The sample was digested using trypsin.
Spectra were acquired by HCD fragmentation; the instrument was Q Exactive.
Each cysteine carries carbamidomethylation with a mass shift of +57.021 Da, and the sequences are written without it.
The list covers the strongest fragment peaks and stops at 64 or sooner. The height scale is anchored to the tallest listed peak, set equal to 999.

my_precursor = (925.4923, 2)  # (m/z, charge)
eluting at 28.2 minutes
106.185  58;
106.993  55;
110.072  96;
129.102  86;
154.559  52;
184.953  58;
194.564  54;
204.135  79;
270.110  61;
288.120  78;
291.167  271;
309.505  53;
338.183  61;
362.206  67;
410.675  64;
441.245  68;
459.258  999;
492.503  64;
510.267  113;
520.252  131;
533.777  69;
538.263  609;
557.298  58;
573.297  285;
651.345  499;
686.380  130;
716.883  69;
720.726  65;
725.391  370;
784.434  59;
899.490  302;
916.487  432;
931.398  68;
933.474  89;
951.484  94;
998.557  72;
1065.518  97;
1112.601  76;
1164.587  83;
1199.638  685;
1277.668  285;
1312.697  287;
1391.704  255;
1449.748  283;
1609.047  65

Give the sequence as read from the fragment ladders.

With a charge of 2+, the precursor at m/z 925.4923 amounts to 1848.970 Da as a neutral molecule.

For the y series, read from the C-terminus and start from water plus a proton (19.018):
y2 204.135: +185.117 = maybe G + K; order not shown
y3 291.167: +87.032 = S
y4 362.206: +71.039 = A
y5 459.258: +97.052 = P
y6 573.297: +114.039 = N
y7 686.380: +113.083 = L/I
y9 899.490: +213.110 = maybe G + R, or N + V; order not shown
y10 998.557: +99.067 = V
y11 1112.601: +114.044 = N
y12 1199.638: +87.037 = S
From the last y ion to the whole peptide (MH+): 650.34 = residues left unassigned

Start at 1.007 (a proton) and follow the b series from the N-terminus:
b 288.120: +287.113 = maybe T + W; order not shown
b 538.263: +250.143 = maybe H + L/I; order not shown
b 651.345: +113.082 = L/I
b 951.484: +300.139 = maybe H + Y, or N + W; order not shown
b 1065.518: +114.034 = N
b 1164.587: +99.069 = V
b 1277.668: +113.081 = L/I
b 1391.704: +114.036 = N

Partial sequence: [gap 287.113][gap 250.143]LSNVNVLNPAS[gap 185.117]. I and L are not distinguished.

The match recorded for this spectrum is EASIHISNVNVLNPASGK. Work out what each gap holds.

EAS weighs 287.112, for the gap of 287.113.
IH weighs 250.143, for the gap of 250.143.
GK weighs 185.116, for the gap of 185.117.
Calculated mass 1848.969 Da; observed 1848.970 Da.

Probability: 99%
Annotated peaks:
110.072  immonium H
129.102  y1-H2O
204.135  y2
270.110  b3-H2O
288.120  b3
291.167  y3
338.183  SIH internal
362.206  y4
441.245  y5-H2O
459.258  y5
510.267  a5
520.252  b5-H2O
538.263  b5
573.297  y6
651.345  b6
686.380  y7
716.883  y14-NH3^2+
725.391  y14^2+
899.490  y9
916.487  p-H2O^2+
933.474  b9-H2O
951.484  b9
998.557  y10
1065.518  b10
1112.601  y11
1164.587  b11
1199.638  y12
1277.668  b12
1312.697  y13
1391.704  b13